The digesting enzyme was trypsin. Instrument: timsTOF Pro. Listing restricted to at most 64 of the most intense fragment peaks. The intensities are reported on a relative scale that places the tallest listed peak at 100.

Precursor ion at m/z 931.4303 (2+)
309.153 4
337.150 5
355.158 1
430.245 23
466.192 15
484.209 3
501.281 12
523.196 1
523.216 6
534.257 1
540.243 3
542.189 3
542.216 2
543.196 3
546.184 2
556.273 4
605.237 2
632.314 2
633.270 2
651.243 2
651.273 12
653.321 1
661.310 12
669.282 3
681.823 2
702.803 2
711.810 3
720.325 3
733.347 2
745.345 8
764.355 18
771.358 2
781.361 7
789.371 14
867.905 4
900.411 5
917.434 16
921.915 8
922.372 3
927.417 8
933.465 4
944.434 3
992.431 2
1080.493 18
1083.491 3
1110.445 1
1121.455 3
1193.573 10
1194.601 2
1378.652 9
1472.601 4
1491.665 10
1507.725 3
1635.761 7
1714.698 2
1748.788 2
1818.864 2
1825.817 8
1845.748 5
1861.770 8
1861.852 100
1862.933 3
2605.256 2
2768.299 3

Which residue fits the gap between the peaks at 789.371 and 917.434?
Subtraction gives 128.063, which matches the residue mass of glutamine (Q) (128.059).

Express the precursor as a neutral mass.
M = (m/z − 1.00728) × 2 = 1860.846 Da.

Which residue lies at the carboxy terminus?
Lysine, symbol K.

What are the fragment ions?
y3 at 430.245; y4 at 501.281; y5 at 661.310; y6 at 789.371; y7 at 917.434; y8 at 1080.493; y9 at 1193.573; y11 at 1378.652; y14 at 1635.761; b4 at 355.158; b5 at 484.209; b7 at 669.282; y7-NH3 at 900.411; y12-H2O^2 at 745.345; y13-NH3^2 at 781.361; b4-H2O at 337.150; b5-H2O at 466.192; b6-H2O at 523.216; b7-H2O at 651.273; b8-H2O at 764.355; b9-H2O at 927.417; precursor at 1861.852; internal PGAEGQ at 540.243

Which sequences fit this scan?
* EPGAEGQLYQQC[+57.0215]APWK (confidence 0.99)